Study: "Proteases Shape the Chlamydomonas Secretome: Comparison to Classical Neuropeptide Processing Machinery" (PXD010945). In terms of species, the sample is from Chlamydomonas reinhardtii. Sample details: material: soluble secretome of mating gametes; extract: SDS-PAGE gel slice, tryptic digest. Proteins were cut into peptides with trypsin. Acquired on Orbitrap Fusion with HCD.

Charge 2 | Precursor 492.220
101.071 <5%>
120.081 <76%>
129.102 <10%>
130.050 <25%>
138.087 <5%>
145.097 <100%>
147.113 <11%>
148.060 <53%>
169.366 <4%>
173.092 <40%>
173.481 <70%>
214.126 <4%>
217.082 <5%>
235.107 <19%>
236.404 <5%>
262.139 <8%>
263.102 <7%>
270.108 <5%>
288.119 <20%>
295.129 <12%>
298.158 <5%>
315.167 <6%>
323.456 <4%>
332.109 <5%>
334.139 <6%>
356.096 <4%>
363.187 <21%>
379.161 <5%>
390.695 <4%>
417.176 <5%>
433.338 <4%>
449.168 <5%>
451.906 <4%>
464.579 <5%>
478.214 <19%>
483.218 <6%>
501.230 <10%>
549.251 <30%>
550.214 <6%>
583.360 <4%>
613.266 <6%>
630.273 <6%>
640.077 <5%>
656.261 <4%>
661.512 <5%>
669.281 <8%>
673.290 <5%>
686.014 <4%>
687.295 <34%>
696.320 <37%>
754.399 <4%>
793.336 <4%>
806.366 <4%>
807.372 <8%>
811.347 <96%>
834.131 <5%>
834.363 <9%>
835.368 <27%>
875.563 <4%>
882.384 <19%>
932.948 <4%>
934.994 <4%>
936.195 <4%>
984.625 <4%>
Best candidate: TADFADTDK (confidence 99%)
Molecular formula: C41H62N10O18
Matched intensity: 58%
Backbone bonds with an ion: 8 of 8
Observed mass: 982.425 Da
Residues whose order the peaks leave open: none
Fragment ions: 145.097: a2 | 811.347: y7 | 120.081: immonium F | 173.092: b2 | 696.320: y6 | 549.251: y5 | 363.187: y3 | 288.119: b3 | 882.384: y8 | 478.214: y4 | 235.107: internal DF-CO | 147.113: y1 | 129.102: y1-H2O | 262.139: y2 | 263.102: internal DF | 334.139: internal ADF | 483.218: precursor-H2O++ | 270.108: b3-H2O | 332.109: internal DTD | 417.176: b4-H2O | 449.168: internal DFAD | 217.082: internal DT | 793.336: y7-H2O
Likely interfering peptide: KADGEEGFE (2+), giving 148.060: y1 | 295.129: y2 | 315.167: b3 | 501.230: b5 | 630.273: b6 | 687.295: b7 | 834.363: b8